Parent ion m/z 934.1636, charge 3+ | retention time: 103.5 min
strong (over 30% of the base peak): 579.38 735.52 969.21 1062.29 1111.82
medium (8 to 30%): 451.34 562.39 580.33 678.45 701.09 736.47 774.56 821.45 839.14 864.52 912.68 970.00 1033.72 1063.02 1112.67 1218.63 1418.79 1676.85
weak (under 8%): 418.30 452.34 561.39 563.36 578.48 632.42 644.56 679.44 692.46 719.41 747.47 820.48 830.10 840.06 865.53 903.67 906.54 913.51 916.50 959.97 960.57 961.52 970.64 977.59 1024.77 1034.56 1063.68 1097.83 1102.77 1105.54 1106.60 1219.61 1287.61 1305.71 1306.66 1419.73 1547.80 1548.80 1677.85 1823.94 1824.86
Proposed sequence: [TMTpro]-IDVN[Deamidated]GDGELSLEEFIEGVQK[TMTpro]
Chance of being right: 0.95
Modified residues: a TMTpro tag on the N-terminus, deamidation on N4 and a TMTpro tag on K20 | Molecular formula: C111[13C]14H200N24[15N]4O43 | Theoretical neutral mass: 2799.4675 Da | Explained intensity: 83% | Bonds covered: 15 of 19 | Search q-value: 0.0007 | Protein's organism: Homo sapiens | Observed mass: 2799.469 Da | Order not shown by the fragments: D2-V3, G5-E8
Peaks accounted for:
418.30,b1
451.34,y1
452.34,y1+i
561.39,y2-H2O
562.39,y2-NH3
563.36,y2-NH3+i
579.38,y2
580.33,y2+i
632.42,b3
678.45,y3
679.44,y3+i
701.09,b11-H2O(2+)
719.41,a4
735.52,y4
736.47,y4+i
747.47,b4
774.56,b12(2+)
830.10,b13-H2O(2+)
839.14,b13(2+)
864.52,y5
865.53,y5+i
912.68,b14(2+)
959.97,b15-H2O(2+)
969.21,b15(2+)
977.59,y6
1033.72,b16(2+)
1062.29,b17(2+)
1102.77,b18-H2O(2+)
1105.54,b8
1111.82,b18(2+)
1218.63,b9
1219.61,b9+i
1287.61,b10-H2O
1305.71,b10
1306.66,b10+i
1418.79,b11
1419.73,b11+i
1547.80,b12
1548.80,b12+i
1676.85,b13
1677.85,b13+i
1823.94,b14

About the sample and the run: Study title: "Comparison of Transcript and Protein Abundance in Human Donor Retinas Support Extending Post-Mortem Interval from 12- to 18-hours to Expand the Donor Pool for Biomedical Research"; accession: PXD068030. Origin (species): Homo sapiens. Digestion protease: trypsin. Recorded with CID fragmentation (instrument: Orbitrap Eclipse). The fragment scans are low resolution (about ±0.5 m/z).